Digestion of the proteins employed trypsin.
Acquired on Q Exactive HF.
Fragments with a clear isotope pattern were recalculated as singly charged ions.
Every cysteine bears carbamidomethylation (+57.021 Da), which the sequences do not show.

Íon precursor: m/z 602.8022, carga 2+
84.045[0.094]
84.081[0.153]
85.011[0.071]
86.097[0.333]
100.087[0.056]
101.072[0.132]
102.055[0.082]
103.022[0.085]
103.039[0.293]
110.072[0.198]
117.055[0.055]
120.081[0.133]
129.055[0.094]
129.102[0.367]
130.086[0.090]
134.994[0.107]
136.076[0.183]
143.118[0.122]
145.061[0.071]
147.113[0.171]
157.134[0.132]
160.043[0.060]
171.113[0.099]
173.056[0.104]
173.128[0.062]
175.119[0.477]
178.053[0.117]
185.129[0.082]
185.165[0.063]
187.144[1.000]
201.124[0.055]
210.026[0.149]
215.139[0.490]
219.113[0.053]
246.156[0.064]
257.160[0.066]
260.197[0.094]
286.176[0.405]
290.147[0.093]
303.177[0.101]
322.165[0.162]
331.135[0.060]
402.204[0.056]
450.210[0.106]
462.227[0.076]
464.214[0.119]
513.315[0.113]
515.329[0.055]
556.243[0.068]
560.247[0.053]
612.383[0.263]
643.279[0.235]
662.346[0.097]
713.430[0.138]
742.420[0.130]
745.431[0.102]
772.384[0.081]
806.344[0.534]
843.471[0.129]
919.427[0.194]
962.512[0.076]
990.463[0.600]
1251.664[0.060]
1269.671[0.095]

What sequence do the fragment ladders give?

With m/z 602.8022 and charge 2+, the precursor has a neutral mass of 1203.590 Da.

y ladder, starting at 19.018 for water plus a proton, read from the C-terminus:
y1 175.119: +156.101 = R
y2 290.147: +115.028 = D
y4 556.243: +266.096 = maybe E + H; order not shown
y5 643.279: +87.036 = S
y6 806.344: +163.065 = Y
y7 919.427: +113.083 = L/I
y8 990.463: +71.036 = A
Between the last y ion and the whole peptide (MH+): 214.13 = maybe L/I + T; order not shown

b series, N-terminal end first, starting from the mass of a proton (1.007):
b2 215.139: +214.132 = maybe L/I + T; order not shown
b3 286.176: +71.037 = A

Putting the steps together: {214.132}ALYS{266.096}DR. This is not a full sequence. L = Leu or Ile.

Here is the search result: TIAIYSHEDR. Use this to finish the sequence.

214.132 Da is TI, whose residues add up to 214.132.
266.096 Da is HE, whose residues add up to 266.102.
Whole peptide: calculated 1203.588 Da, measured 1203.590.

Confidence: very high
Ion assignments: {"187.14": "a2", "990.46": "y8", "806.34": "y6", "215.14": "b2", "175.12": "y1", "286.18": "b3", "86.10": "L/I immonium", "643.28": "y5", "110.07": "H immonium", "919.43": "y7", "136.08": "Y immonium", "157.13": "int. IA-CO", "84.05": "E-H2O immonium", "290.15": "y2", "185.13": "int. IA", "102.06": "E immonium", "556.24": "y4"}